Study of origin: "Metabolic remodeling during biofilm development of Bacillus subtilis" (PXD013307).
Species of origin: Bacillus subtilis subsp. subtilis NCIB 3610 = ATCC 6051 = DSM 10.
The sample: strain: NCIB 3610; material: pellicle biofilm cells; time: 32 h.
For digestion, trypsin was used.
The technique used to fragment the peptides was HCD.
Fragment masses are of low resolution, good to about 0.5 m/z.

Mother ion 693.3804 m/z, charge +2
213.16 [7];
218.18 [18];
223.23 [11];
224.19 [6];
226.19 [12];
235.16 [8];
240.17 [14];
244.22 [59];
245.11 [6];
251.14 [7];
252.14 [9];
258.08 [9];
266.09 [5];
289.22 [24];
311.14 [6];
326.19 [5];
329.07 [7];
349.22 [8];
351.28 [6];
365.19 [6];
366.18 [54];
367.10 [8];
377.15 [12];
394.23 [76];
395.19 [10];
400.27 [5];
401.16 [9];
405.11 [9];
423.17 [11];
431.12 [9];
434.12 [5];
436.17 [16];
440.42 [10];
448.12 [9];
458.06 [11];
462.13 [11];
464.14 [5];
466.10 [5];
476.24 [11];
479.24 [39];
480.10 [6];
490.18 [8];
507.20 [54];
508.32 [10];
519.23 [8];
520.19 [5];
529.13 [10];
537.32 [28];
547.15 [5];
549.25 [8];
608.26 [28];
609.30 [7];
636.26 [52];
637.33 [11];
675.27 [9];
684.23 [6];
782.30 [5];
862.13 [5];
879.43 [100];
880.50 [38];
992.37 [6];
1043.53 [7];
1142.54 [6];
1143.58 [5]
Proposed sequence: AANHIPPVENVPK [secure]
Theoretical neutral mass: 1384.7463 Da | Protein's organism: Bacillus subtilis
Peak assignments: y2-H2O = 226.19, b3-NH3 = 240.17, y2 = 244.22, y3-NH3 = 326.19, a4 = 366.18, b4-NH3 = 377.15, b4 = 394.23, b4 M+1 = 395.19, y8++ = 440.42, a5 = 479.24, b5-NH3 = 490.18, b5 = 507.20, b5 M+1 = 508.32, y8 = 879.43, y8 M+1 = 880.50, b10 = 1043.53, b11 = 1142.54, b11 M+1 = 1143.58